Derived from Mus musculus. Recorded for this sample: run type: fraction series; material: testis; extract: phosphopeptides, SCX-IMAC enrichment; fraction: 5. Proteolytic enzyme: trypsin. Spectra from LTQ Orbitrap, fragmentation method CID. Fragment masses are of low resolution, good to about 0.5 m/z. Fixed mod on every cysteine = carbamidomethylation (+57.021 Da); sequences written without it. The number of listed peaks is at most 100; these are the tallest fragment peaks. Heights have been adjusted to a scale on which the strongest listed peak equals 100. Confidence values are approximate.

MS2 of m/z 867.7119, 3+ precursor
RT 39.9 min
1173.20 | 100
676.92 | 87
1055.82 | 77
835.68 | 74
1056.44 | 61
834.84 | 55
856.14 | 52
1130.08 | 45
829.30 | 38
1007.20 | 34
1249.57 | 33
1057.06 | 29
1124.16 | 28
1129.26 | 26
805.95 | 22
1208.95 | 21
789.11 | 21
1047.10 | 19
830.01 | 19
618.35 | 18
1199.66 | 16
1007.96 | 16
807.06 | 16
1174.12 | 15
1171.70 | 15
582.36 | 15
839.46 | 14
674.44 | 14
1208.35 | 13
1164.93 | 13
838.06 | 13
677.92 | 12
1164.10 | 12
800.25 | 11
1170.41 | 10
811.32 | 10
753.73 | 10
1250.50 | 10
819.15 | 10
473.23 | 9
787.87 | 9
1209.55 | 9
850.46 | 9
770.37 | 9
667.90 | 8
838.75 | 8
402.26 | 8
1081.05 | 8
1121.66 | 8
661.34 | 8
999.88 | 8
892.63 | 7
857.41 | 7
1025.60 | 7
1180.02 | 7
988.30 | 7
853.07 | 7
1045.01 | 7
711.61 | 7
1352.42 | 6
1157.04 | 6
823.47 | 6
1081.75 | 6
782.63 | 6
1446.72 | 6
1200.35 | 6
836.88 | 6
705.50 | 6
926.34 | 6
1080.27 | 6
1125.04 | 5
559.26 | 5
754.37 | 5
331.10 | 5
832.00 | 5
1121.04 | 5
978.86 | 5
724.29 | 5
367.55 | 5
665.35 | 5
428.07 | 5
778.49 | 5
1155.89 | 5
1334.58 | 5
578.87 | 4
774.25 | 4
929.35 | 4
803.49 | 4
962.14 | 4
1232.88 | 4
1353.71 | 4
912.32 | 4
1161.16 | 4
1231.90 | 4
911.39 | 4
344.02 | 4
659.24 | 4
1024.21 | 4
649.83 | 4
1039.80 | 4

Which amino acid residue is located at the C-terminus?
It is lysine (K).

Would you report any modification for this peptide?
Yes, as follows: phosphorylation on S9 and phosphorylation on S15.

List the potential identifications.
NAASFPLRS(ph)PQPVCS(ph)PAGSDGTPK
Confidence in the match: firm, 98%

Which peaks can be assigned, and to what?
402.26 -> y4; 661.34 -> y7 +GSD; 829.30 -> y9 +PA; 1352.42 -> y13; 676.92 -> y13^2; 1055.82 -> y19^2; 1173.20 -> y21^2 +SF; 1208.95 -> y22^2 +A; 830.01 -> y23^3 +A; 344.02 -> b4; 857.41 -> b8; 1249.57 -> b11 +S(ph)PQ; 803.49 -> b14^2 +PVC; 1129.26 -> b21^2; 811.32 -> y9-H2O; 667.90 -> y13-H2O^2; 1047.10 -> y19-H2O^2; 1124.16 -> y21-H3PO4^2; 1164.10 -> y21-H2O^2; 1199.66 -> y22-H2O^2; 473.23 -> b5-H2O; 839.46 -> b8-H2O; 754.37 -> b14-H3PO4^2; 838.06 -> b15-H3PO4^2; 1007.20 -> y19-H3PO4^2 or y18^2; 834.84 -> precursor-H3PO4^3; 1250.50 -> b11 iso1

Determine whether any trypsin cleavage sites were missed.
Cleavage was missed after R8, for a total of 1.

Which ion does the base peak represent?
The peak at m/z 1173.20 belongs to y21^2, i.e. the last 21 residues (SFPLRSPQPVCSPAGSDGTPK), charge 2+.

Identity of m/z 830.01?
m/z 830.01 is assigned as y23^3, that is, the last 23 residues (AASFPLRSPQPVCSPAGSDGTPK), charge 3+.